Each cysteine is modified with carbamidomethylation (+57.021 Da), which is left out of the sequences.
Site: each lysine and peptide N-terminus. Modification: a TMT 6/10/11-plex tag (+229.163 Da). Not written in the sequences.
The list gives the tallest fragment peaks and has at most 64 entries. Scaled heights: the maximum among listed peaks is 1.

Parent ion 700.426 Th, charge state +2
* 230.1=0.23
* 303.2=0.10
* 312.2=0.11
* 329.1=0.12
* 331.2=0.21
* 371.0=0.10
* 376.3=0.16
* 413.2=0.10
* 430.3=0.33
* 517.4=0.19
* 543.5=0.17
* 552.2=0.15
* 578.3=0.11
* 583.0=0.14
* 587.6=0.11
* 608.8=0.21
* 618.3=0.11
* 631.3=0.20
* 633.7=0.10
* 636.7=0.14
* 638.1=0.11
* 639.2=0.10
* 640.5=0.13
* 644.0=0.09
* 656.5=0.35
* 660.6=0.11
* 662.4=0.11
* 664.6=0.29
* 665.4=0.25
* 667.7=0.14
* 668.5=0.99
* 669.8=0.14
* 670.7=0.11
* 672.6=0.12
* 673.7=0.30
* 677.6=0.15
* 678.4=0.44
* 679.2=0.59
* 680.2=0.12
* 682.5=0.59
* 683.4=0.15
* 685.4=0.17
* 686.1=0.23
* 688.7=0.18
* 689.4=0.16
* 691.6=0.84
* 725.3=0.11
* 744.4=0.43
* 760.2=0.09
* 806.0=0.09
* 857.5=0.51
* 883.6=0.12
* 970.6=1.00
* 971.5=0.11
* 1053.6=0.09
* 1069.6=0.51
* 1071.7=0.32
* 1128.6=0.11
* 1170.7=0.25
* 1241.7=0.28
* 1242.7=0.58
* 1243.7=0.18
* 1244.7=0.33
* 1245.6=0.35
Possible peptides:
#1 TVSNLILTGPR, 99%
Mods: only the fixed ones | Molecular formula: C59[13C]4H111N16[15N]O18 | Calculated monoisotopic mass: 1398.8398 Da | Bonds covered: 8 of 10 | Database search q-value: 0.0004 | Precursor neutral mass: 1398.837 Da
Annotation:
303.2 a1
312.2 y3-17
329.1 y3
331.2 b1
413.2 y4-17
430.3 b2 or y4
517.4 b3
631.3 b4
656.5 y6
691.6 precursor-18^2
744.4 b5
857.5 b6
883.6 y8
970.6 y9
971.5 y9 isotope
1053.6 b8-18
1069.6 y10
1071.7 b8
1128.6 b9

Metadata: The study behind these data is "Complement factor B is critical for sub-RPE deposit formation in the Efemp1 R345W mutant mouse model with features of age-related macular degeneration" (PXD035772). Species: Mus musculus. Enzyme: trypsin. Run on Orbitrap Fusion Lumos, fragmented with CID. Fragment masses are of low resolution, good to about 0.5 m/z.